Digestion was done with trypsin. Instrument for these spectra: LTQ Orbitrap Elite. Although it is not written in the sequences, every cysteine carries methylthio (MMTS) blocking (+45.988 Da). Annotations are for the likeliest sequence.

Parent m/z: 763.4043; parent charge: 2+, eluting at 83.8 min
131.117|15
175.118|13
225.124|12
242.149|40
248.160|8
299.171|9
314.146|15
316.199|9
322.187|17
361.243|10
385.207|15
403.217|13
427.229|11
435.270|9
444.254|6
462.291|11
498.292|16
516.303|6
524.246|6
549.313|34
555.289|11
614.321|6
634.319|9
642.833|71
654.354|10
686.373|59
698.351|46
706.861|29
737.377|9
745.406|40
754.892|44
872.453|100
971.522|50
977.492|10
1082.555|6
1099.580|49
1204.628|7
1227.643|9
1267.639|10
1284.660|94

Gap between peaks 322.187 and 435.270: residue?
Measured gap 113.083 versus residue mass 113.084: a match to leucine or isoleucine (L/I).

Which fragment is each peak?
175.118 = y1, 225.124 = b2-NH3, 242.149 = b2, 299.171 = b3, 314.146 = int(QGQ), 322.187 = y2, 427.229 = b4, 435.270 = y3, 549.313 = y4, 555.289 = b5, 614.321 = y9++, 634.319 = y10-NH3++, 642.833 = y10++, 654.354 = b6, 686.373 = y5, 698.351 = y11-NH3++, 706.861 = y11++, 754.892 = precursor-NH3++, 872.453 = y6, 971.522 = y7, 977.492 = b8, 1082.555 = y8-NH3, 1099.580 = y8, 1204.628 = b10, 1227.643 = y9, 1267.639 = y10-NH3, 1284.660 = y10

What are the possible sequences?
LQGQQVWHNIFR [near certain, 99%]

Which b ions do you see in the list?
b2, b3, b4, b5, b6, b8 and b10.

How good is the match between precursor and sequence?
Computed m/z 763.4048, giving -0.6 ppm error.

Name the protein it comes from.
Uncharacterized protein (POCTA_138.1.T0090058, A0A8S1SCR8, Paramecium octaurelia), residues 1823 to 1834; the same sequence is also encoded elsewhere (other genes: 1).